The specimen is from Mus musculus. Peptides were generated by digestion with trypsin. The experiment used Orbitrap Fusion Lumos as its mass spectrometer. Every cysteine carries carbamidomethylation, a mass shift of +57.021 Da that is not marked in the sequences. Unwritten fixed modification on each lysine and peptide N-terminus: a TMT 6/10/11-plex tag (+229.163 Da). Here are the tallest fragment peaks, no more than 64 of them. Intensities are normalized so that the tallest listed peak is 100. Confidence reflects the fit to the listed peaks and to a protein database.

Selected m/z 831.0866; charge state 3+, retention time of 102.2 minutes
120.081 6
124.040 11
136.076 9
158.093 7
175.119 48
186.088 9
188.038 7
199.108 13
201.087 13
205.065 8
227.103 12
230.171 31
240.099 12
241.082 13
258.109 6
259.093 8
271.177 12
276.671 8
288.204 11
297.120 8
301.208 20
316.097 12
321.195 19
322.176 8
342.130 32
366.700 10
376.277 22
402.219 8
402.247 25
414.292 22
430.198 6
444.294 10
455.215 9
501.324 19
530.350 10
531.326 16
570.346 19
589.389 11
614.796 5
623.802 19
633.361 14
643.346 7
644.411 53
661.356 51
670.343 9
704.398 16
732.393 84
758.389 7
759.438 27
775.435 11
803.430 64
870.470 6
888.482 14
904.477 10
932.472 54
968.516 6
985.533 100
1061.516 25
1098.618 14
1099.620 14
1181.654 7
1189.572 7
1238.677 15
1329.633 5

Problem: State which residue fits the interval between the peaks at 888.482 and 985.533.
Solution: A residue mass of 97.053, that of proline (P), matches the observed gap of 97.051.

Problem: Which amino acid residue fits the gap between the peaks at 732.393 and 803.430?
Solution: gap=71.037; residue=alanine (A); residue mass=71.037

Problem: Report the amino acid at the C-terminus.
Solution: R = arginine.

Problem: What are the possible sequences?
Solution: ALSCAAEEQGM[Oxidation]LPEDLSGVIR
Est. probability: 99%

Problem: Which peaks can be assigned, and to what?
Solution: 175.119: y1 | 288.204: y2 | 444.294: y4 | 531.326: y5 | 644.411: y6 | 759.438: y7 | 888.482: y8 | 985.533: y9 | 1098.618: y10 | 301.208: b1 | 414.292: b2 | 501.324: b3 | 661.356: b4 | 732.393: b5 | 803.430: b6 | 932.472: b7 | 1061.516: b8 | 1189.572: b9 | 158.093: y1-NH3 | 271.177: y2-NH3 | 870.470: y8-H2O | 1181.654: y11-CH4SO | 1238.677: y12-CH4SO | 643.346: b4-H2O | 1329.633: b11-CH4SO | 633.361: a4 | 704.398: a5 | 775.435: a6 | 904.477: a7 | 186.088: internal QG | 199.108: internal PE-CO | 201.087: internal AE | 205.065: internal GM[Oxidation] | 227.103: internal PE | 240.099: internal EQ-H2O | 241.082: internal EE-H2O | 258.109: internal EQ | 259.093: internal EE | 342.130: internal PED | 455.215: internal LPED | 230.171: tag ion | 1099.620: y10 isotope